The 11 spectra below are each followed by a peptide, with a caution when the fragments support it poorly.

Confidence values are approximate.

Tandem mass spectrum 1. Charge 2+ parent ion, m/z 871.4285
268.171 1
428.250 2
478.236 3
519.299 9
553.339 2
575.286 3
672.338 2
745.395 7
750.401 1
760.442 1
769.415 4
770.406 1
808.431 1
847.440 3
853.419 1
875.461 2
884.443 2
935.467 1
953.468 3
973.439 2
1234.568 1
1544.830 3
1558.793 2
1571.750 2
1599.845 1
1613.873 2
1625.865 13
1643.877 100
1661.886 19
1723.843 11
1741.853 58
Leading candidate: LGSLSAR[+6.0201]S[+79.9663]DSEATISR[+6.0201] - 50%; alternatively LGS[+79.9663]LSAR[+6.0201]SDSEATISR[+6.0201] - 20%; alternatively LGSLS[+79.9663]AR[+6.0201]SDSEATISR[+6.0201] - 20%
The fragments leave the site open.
Fragment annotation under the best match:
  268.17 y2
  553.34 y5
  760.44 b8-H3PO4
  769.42 y7
  875.46 b9-H3PO4
  884.44 y8
  953.47 y9-H3PO4
  973.44 b9
  1571.75 y14
  1741.85 precursor

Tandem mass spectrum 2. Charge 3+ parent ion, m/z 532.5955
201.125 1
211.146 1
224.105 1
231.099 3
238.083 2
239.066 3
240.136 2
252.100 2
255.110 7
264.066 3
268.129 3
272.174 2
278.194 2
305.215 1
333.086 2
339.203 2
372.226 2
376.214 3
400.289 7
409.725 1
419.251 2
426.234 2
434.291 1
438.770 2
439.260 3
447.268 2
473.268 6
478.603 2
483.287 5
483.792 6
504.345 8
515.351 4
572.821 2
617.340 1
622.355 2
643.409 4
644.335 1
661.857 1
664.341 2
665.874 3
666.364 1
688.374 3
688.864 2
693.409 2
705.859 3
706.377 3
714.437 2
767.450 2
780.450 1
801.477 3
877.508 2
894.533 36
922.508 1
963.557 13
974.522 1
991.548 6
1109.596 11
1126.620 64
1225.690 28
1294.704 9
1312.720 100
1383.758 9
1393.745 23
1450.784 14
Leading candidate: NAS[+79.9663]VYSPSGPVNR[+6.0201]R[+6.0201] - 60%; alternatively NASVYS[+79.9663]PSGPVNR[+6.0201]R[+6.0201] - 15%
The fragments leave the site open.
Fragment annotation under the best match:
  255.11 b3-H3PO4
  438.77 y8-H2O^2+
  439.26 y8-NH3^2+
  572.82 y10^2+
  622.36 y11^2+
  693.41 y6-NH3
  705.86 y12^2+
  780.45 y7-NH3
  877.51 y8-NH3
  894.53 y8
  963.56 y9-H2O
  1126.62 y10-H2O
  1225.69 y11-H2O
  1312.72 y12-H3PO4
  1383.76 y13-H3PO4

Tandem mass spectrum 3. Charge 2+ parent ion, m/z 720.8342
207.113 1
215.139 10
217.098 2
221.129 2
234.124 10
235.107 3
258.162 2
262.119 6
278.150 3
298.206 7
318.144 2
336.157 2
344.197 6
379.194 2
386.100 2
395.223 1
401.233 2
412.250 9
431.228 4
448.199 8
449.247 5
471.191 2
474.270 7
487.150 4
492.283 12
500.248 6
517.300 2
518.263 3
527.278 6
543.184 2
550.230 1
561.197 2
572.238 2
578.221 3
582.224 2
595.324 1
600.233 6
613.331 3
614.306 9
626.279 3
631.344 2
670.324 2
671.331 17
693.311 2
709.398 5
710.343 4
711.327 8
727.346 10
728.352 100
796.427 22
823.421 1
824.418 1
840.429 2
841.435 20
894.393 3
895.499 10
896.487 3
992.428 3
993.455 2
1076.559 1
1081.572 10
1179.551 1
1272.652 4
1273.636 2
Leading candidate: NFWVSGLSS[+79.9663]TTR[+6.0201] - 40%; alternatively NFWVSGLSSTT[+79.9663]R[+6.0201] - 20%; alternatively NFWVSGLSST[+79.9663]TR[+6.0201] - 20%
The fragments leave the site open.
Fragment annotation under the best match:
  234.12 a2
  262.12 b2
  448.20 b3
  550.23 y4
  709.40 y7-H3PO4
  796.43 y8-H3PO4
  894.39 y8
  895.50 y9-H3PO4
  993.46 y9
  1081.57 y10-H3PO4
  1179.55 y10

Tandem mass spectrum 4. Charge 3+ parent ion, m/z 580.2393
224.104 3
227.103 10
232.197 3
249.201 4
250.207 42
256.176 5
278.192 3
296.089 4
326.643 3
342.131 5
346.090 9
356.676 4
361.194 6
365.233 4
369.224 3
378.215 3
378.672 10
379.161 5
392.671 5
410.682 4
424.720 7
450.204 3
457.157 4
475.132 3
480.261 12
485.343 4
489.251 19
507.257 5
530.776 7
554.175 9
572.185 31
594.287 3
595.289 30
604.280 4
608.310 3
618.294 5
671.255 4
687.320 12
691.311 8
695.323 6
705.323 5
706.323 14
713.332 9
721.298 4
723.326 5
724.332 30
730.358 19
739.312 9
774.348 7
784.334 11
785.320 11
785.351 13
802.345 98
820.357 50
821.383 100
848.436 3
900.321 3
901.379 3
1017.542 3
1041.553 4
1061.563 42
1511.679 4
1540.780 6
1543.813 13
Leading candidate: ESR[+6.0201]QES[+79.9663]DPEDDDVK[+4.0251] - 80%; alternatively ES[+79.9663]R[+6.0201]QESDPEDDDVK[+4.0251] - 20%
The fragments leave the site open.
Fragment annotation under the best match:
  227.10 internal PE
  232.20 y2-H2O
  250.21 y2
  342.13 internal DPE
  346.09 internal DDD
  361.19 b3-H2O
  365.23 y3
  410.68 b7-H3PO4^2+
  457.16 internal DPED
  475.13 internal EDDD
  480.26 y4
  489.25 b4-H2O
  507.26 b4
  572.19 internal PEDDD
  595.29 y5
  618.29 b5-H2O
  671.26 internal PEDDDV
  705.32 b6-H3PO4
  706.32 y6-H2O
  724.33 y6
  820.36 b7-H3PO4
  821.38 y7
  900.32 b7-H2O
  1511.68 y13-H3PO4

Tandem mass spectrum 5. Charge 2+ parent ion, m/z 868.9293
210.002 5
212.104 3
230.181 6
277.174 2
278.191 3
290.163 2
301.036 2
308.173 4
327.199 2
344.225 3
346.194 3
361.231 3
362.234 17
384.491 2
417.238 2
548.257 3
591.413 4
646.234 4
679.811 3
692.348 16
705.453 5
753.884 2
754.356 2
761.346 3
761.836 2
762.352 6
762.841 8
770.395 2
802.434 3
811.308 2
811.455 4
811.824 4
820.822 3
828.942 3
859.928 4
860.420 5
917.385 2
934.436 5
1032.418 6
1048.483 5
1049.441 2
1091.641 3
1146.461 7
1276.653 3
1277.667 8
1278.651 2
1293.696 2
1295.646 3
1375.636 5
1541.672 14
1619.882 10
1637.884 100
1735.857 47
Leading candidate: R[+6.0201]NS[+79.9663]SDSAIDNPK[+4.0251]PNK[+4.0251] - 95%
Fragment annotation:
  277.17 b2
  344.23 y3-H2O
  346.19 b3-H3PO4
  362.23 y3
  548.26 b5-H3PO4
  591.41 y5
  646.23 b5
  679.81 b12-NH3^2+
  705.45 y6
  859.93 precursor-H2O^2+
  860.42 precursor-NH3^2+
  917.39 b8
  934.44 b9-H3PO4
  1032.42 b9
  1048.48 b10-H3PO4
  1091.64 y10
  1146.46 b10
  1277.67 b12-H3PO4
  1293.70 y12
  1375.64 b12

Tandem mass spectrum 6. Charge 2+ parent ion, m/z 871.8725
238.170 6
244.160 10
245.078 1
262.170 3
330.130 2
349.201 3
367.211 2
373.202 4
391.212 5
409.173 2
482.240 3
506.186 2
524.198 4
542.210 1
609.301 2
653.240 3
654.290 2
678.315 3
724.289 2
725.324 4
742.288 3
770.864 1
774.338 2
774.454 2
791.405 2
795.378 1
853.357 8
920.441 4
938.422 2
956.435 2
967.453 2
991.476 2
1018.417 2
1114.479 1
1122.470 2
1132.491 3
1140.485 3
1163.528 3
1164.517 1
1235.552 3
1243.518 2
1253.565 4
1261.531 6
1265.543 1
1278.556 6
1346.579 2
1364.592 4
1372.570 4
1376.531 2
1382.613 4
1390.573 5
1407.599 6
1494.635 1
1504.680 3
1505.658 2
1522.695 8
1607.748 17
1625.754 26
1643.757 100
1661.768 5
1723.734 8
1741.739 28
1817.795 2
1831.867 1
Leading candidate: SER[+6.0201]TES[+79.9663]LEAGDDESK[+4.0251] - 85%; alternatively S[+79.9663]ER[+6.0201]TESLEAGDDESK[+4.0251] - 10%
The fragments leave the site open.
Fragment annotation under the best match:
  238.17 y2
  349.20 y3-H2O
  367.21 y3
  482.24 y4
  609.30 b5
  654.29 y6
  678.32 b6-H3PO4
  725.32 y7
  791.41 b7-H3PO4
  920.44 b8-H3PO4
  967.45 y9
  991.48 b9-H3PO4
  1018.42 b8
  1163.53 b11-H3PO4
  1278.56 b12-H3PO4
  1376.53 b12
  1407.60 b13-H3PO4
  1494.64 b14-H3PO4

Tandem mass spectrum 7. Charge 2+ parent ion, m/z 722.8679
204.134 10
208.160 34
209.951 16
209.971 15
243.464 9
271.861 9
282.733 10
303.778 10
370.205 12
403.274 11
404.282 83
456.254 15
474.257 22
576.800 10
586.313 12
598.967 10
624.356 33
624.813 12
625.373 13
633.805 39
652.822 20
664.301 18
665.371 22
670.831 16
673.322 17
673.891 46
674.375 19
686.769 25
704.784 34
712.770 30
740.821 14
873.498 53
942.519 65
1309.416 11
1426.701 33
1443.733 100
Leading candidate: NGTK[+4.0251]S[+79.9663]PEAATPVGK[+4.0251] - 75%
Fragment annotation:
  208.16 y2
  404.28 y4
  474.26 b5-H3PO4
  673.89 precursor-H3PO4^2+
  873.50 y9
  942.52 y10-H3PO4

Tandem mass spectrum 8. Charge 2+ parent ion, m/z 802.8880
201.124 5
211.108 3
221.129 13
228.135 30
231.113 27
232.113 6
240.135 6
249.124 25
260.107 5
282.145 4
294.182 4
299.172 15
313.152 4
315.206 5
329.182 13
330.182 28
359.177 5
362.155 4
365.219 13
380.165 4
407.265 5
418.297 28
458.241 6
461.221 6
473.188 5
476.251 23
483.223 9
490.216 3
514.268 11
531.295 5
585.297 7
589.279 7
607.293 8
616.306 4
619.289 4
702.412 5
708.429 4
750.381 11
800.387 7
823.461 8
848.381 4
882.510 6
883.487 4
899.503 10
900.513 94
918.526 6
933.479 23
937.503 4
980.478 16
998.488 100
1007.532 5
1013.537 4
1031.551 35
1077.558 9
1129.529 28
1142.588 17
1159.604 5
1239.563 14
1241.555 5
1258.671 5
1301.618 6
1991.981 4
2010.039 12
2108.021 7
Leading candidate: FTVQMPTSQS[+79.9663]PAVK[+4.0251] - 98%
Fragment annotation:
  201.12 internal TV
  221.13 a2
  228.14 internal VQ
  231.11 b2-H2O
  232.11 internal QM-CO
  249.12 b2
  260.11 internal QM
  329.18 internal TVQ
  330.18 b3-H2O
  359.18 internal VQM
  418.30 y4
  458.24 b4-H2O
  476.25 b4
  585.30 y5
  589.28 b5-H2O
  607.29 b5
  702.41 y7-H3PO4
  800.39 y7
  900.51 y9-H3PO4
  980.48 y9-H2O
  998.49 y9
  1031.55 y10-H3PO4
  1129.53 y10
  1159.60 y11-H3PO4
  1258.67 y12-H3PO4

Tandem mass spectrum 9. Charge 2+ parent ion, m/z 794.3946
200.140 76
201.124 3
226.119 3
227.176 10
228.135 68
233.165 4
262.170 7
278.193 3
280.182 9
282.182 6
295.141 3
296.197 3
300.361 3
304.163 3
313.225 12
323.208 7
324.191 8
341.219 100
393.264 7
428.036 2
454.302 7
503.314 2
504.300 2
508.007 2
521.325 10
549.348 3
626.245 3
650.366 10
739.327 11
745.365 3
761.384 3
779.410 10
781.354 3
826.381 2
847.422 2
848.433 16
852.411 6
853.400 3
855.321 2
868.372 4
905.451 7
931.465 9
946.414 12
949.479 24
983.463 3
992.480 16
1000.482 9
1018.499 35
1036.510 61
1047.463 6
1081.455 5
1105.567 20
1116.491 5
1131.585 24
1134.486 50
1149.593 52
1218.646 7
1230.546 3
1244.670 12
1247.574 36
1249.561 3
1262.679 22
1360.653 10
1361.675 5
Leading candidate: NLLLSTS[+79.9663]EEQIEK[+4.0251] - 98%
Fragment annotation:
  200.14 a2
  201.12 internal LS
  227.18 internal LL
  228.14 b2
  262.17 y2-H2O
  280.18 y2
  313.23 a3
  323.21 b3-H2O
  324.19 b3-NH3
  341.22 b3
  393.26 y3
  454.30 b4
  503.31 y4-H2O
  504.30 y4-NH3
  521.33 y4
  650.37 y5
  779.41 y6
  848.43 y7-H3PO4
  946.41 y7
  949.48 y8-H3PO4
  1036.51 y9-H3PO4
  1047.46 y8
  1134.49 y9
  1149.59 y10-H3PO4
  1230.55 y10-NH3
  1247.57 y10
  1262.68 y11-H3PO4
  1360.65 y11

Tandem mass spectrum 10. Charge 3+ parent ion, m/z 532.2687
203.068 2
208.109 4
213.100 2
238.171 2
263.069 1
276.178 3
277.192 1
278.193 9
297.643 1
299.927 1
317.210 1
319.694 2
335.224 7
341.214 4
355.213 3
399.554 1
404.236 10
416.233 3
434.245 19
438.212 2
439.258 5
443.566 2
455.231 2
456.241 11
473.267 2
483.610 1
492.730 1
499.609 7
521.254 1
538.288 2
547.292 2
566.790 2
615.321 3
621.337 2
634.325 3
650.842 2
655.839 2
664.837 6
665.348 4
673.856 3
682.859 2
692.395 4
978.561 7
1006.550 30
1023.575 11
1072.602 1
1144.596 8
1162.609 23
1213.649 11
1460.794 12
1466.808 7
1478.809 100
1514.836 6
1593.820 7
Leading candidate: R[+6.0201]R[+6.0201]PESAPAESS[+79.9663]PSK[+4.0251] - 80%; alternatively R[+6.0201]R[+6.0201]PESAPAES[+79.9663]SPSK[+4.0251] - 20%
The fragments leave the site open.
Fragment annotation under the best match:
  238.17 y2
  276.18 b4^2+
  317.21 y3-H2O
  319.69 b5^2+
  335.22 y3
  355.21 b6^2+
  439.26 b8^2+
  499.61 precursor-H3PO4^3+
  538.29 b10-H2O^2+
  547.29 b10^2+
  692.40 b6-NH3
  978.56 a9
  1006.55 b9
  1162.61 b11-H3PO4

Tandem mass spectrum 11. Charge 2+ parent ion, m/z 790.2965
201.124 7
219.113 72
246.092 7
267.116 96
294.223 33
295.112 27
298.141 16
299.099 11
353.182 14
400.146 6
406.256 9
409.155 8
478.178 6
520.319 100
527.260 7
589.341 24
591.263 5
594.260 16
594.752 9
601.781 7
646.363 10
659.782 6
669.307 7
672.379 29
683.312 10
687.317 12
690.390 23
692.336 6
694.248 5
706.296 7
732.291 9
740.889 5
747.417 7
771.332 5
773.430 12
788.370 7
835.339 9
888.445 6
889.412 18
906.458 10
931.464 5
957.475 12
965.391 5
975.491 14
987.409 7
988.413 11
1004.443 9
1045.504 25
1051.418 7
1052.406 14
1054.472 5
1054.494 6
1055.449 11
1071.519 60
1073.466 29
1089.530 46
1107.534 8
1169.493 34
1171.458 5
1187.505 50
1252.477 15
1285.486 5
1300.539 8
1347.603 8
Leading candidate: YMNS[+79.9663]DTTS[+79.9663]PELR[+6.0201] - 99%
Fragment annotation:
  246.09 internal MN
  267.12 a2
  294.22 y2
  295.11 b2
  409.16 b3
  478.18 b4-H3PO4
  520.32 y4
  589.34 y5-H3PO4
  594.26 y10-H3PO4^2+
  659.78 y11-H3PO4^2+
  669.31 y5-H2O
  687.32 y5
  690.39 y6-H3PO4
  694.25 b6-H3PO4
  771.33 y6-NH3
  788.37 y6
  889.41 y7
  906.46 y8-H3PO4
  987.41 y8-NH3
  1004.44 y8
  1073.47 y9-H3PO4
  1187.51 y10-H3PO4
  1285.49 y10

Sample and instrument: Source species: Homo sapiens. For digestion, trypsin was used. The instrument in this experiment was Q Exactive HF-X. Peaks come from MaxQuant's processed lists, in which most multiply charged fragments are given as 1+.